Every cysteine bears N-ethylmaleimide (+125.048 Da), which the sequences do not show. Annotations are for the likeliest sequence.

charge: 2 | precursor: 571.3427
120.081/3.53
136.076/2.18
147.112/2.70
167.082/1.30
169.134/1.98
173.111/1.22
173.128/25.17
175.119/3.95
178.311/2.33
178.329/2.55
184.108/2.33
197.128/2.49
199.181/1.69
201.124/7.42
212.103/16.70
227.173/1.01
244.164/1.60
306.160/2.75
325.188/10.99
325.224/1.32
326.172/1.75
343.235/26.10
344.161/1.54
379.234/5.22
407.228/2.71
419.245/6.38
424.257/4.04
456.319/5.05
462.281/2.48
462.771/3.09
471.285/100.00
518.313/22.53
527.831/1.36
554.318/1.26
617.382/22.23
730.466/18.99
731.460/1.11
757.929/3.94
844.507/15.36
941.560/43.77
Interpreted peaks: 173.13 is a2, 175.12 is y1, 184.11 is internal PN-CO, 201.12 is b2, 212.10 is internal PN, 306.16 is y2, 325.19 is internal LPN, 419.25 is y3, 424.26 is internal PNLV, 462.77 is y8-NH3++, 471.29 is y8++, 518.31 is y4, 527.83 is y9++, 617.38 is y5, 730.47 is y6, 844.51 is y7, 941.56 is y8
Sequences that fit:
- SLPNLVVLMR [99%]
PTMs: none
Chemical formula: C51H92N14O13S
Error: +1.7 ppm
Neutral mass: 1140.671 Da
Order not shown by the fragments: none

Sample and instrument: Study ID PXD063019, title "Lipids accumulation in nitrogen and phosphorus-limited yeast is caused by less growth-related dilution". Species listed for the study: Yarrowia lipolytica and Rhodotorula toruloides. Conditions of this sample: strain: IFO0880; material: cells; method: label-free data-dependent acquisition, Orbitrap Fusion Lumos. The protease used was trypsin. Fragmentation technique: HCD.